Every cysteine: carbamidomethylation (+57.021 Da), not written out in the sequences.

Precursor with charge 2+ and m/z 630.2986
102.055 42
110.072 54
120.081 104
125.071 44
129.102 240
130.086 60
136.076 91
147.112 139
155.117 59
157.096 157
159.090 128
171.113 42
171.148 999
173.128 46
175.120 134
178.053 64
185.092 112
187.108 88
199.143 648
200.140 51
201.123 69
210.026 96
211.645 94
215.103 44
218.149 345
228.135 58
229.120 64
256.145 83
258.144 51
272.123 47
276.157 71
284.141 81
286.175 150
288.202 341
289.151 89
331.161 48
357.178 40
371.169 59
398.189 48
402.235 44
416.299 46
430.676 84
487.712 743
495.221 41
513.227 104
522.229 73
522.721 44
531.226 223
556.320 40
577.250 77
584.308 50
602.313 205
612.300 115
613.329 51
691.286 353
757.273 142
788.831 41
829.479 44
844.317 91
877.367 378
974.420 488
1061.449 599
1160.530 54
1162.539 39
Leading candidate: VVSPWNS[Formyl]EDAK (good)
PTMs: formylation on S7
Calculated mass: 1258.5830 Da
Explained intensity: 69%
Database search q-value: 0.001
Observed mass: 1258.583 Da
Residues the ladder does not order: N6-D9
Annotated peaks:
y1 +K 147.112
y2 +A 218.149
y6 691.286
y7 +W 877.367
y8 +P 974.420
y8^2 487.712
y9 +S 1061.449
y9^2 531.226
b2 +VV 199.143
b3 +S 286.175
y1-H2O 129.102
y1-NH3 130.086
y2-H2O 200.140
y2-NH3 201.123
y7-NH3^2 430.676
a2 171.148
int(SP-CO) 157.096
int(SP) 185.092
int(VS) 187.108
int(PW-CO) 256.145
int(PW) 284.141
int(SPW) 371.169
int(PWNS[Formyl]ED) 757.273
Imm-E 102.055
Imm-W 159.090

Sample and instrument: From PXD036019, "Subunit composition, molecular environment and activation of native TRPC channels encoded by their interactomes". Organisms in this study: Mus musculus and Rattus norvegicus. Sample conditions: material: brain plasma membrane-enriched fraction; genotype: TRPC1 knockout; treatment: affinity purification with anti-TRPC1 antibodies (1A+1B); extract: solubilised in ComplexioLyte CL-91. Protease used: trypsin.